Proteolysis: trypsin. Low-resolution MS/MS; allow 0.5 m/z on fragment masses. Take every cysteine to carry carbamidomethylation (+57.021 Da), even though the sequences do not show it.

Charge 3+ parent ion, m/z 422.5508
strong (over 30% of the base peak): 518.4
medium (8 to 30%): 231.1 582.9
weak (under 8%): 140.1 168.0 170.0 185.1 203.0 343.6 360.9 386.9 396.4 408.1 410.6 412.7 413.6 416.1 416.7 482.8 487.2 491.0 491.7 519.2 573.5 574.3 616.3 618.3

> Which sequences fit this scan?
TEADEALKGFGK
Est. probability: 99%

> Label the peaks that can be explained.
203.0  a2
231.1  b2
482.8  y9²⁺
518.4  y10²⁺
582.9  y11²⁺